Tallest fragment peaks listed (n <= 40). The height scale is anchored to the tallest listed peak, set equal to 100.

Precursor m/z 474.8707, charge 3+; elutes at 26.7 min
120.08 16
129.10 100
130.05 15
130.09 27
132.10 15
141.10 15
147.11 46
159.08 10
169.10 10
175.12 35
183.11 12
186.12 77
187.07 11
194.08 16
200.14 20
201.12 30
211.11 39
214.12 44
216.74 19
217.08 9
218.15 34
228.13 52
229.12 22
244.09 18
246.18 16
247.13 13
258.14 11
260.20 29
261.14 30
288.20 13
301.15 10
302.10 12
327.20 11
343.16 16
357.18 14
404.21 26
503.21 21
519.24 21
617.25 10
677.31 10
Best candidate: KGDSDNEGTDGEAK
Confidence in the match: secure, 99%
Runners-up: none
Bond coverage: 9 of 13
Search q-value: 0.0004
Protein: Conserved lysine-rich protein, putative (NFIA_103820, A1CW92)
Location: 450-463
Measured neutral mass: 1421.590 Da
Matched peaks: 147.11: y1 | 218.15: y2 | 404.21: y4 | 519.24: y5 | 677.31: y7 | 186.12: b2 | 301.15: b3 | 503.21: b5 | 617.25: b6 | 129.10: y1-H2O | 130.09: y1-NH3 | 200.14: y2-H2O | 201.12: y2-NH3 | 169.10: b2-NH3 | 302.10: internal-DGE

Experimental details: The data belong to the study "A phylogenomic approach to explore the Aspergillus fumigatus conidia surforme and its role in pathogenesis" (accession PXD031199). Recorded for this sample: material: conidial surface peptides (trypsin shaving); medium: potato dextrose agar. Proteins were proteolysed with trypsin. Spectrometer: Q Exactive HF.